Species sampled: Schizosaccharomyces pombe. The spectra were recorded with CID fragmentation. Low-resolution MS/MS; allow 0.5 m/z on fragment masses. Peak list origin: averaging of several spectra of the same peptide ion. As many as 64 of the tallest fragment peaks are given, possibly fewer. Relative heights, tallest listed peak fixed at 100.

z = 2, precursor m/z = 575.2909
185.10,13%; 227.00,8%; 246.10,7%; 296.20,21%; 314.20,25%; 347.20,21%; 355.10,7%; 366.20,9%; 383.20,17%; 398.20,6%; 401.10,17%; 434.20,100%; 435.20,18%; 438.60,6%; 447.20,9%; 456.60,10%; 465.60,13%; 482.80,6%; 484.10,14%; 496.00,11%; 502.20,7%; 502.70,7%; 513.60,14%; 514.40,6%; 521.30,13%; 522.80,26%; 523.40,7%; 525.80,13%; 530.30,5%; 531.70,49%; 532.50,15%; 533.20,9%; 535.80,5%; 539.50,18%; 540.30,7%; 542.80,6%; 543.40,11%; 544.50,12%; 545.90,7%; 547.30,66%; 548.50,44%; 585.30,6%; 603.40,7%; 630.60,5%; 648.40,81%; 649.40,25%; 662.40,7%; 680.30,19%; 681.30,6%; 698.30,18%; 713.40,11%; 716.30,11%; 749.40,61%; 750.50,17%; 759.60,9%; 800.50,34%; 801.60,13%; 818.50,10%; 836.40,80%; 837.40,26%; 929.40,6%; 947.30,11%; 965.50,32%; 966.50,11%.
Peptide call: SPESTTLSTAR [very strong]
Elemental formula: C46H80N14O20
Share of listed intensity explained: 63%
Protein match: Probable pyridoxamine 5'-phosphate oxidase (SPAC1093.02, Q9UTQ1)
Protein's organism: Schizosaccharomyces pombe
Order not shown by the fragments: A10-R11
Peak assignments:
- y2, 246.10
- y3, 347.20
- y4, 434.20
- y5, 547.30
- y6, 648.40
- y7, 749.40
- y8, 836.40
- y9, 965.50
- y10(2+), 531.70
- b2, 185.10
- b3, 314.20
- b4, 401.10
- b5, 502.20
- b7, 716.30
- y5-NH3, 530.30
- b3-H2O, 296.20
- b4-H2O, 383.20
- b5-H2O, 484.10
- b6-H2O, 585.30
- b7-H2O, 698.30
- y4 isotope, 435.20
- y6 isotope, 649.40
- y7 isotope, 750.50
- y8 isotope, 837.40
- y9 isotope, 966.50